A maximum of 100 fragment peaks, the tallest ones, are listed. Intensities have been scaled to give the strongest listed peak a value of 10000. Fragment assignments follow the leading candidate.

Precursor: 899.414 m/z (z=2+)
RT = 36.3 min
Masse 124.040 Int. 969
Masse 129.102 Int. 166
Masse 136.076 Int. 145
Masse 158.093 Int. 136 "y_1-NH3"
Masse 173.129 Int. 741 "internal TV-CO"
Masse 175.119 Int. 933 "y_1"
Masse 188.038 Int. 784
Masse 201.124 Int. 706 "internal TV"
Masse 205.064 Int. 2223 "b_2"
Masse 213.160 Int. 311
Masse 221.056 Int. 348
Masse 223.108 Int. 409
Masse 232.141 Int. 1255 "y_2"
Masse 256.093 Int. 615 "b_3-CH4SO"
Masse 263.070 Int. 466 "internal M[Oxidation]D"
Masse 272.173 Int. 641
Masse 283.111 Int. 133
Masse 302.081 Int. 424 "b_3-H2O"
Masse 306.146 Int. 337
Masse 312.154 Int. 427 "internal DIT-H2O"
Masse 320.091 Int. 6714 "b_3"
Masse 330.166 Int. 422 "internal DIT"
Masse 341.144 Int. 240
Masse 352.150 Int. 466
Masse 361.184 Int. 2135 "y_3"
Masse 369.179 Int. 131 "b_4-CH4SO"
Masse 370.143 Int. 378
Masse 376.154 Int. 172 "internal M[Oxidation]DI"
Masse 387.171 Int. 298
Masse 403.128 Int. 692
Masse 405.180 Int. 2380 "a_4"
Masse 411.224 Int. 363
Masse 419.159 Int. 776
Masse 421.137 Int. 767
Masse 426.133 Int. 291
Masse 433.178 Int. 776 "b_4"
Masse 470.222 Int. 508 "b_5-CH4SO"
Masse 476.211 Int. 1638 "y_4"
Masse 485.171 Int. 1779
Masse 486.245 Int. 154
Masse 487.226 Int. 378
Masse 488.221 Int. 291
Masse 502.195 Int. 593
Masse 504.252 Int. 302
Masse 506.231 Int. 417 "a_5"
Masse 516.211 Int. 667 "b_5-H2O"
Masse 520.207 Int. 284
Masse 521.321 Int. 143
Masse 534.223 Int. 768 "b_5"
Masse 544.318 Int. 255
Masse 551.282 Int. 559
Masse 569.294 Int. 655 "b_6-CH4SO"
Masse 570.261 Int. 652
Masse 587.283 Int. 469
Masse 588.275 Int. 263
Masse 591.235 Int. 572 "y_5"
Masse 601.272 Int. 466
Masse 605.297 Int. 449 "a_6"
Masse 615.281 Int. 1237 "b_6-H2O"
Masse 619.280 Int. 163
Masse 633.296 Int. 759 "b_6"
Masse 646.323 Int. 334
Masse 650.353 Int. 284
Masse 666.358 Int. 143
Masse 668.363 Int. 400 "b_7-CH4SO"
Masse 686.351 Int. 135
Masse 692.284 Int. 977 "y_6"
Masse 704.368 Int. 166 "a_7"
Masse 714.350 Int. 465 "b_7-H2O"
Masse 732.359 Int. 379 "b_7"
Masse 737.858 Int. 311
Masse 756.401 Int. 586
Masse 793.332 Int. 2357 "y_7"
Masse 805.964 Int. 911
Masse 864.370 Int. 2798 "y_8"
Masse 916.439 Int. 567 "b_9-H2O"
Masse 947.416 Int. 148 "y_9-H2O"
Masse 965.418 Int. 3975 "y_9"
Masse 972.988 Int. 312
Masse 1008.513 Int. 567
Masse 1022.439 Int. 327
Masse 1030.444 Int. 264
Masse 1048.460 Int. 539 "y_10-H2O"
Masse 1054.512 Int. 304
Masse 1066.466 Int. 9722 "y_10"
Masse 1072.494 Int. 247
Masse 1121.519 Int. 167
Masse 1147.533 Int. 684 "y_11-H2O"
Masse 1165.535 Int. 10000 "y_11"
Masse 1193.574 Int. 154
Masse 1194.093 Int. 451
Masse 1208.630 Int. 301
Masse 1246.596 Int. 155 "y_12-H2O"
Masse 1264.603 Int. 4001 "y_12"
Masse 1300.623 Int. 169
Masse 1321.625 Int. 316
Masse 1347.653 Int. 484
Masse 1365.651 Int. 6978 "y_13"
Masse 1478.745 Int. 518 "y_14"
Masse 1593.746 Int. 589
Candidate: GM[Oxidation]DITVVTTATTDDEGR
Est. probability: 0.99
PTMs: oxidation on M2 | Calculated monoisotopic mass: 1796.8098 Da | Share of listed intensity explained: 76% | Bond coverage: 15 of 16 | From protein: Large ribosomal subunit protein uL5 (rplE, Q0RRQ9) | Residues: 165-181 | Protein's organism: Frankia alni | Neutral mass: 1796.813 Da | Residues the ladder does not order: G1-M2

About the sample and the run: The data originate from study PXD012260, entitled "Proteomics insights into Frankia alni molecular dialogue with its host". The analysed material came from Frankia alni ACN14a. Experimental condition: strain: ACN14a. The protein sample was treated with trypsin for digestion. Spectra were acquired on Q Exactive.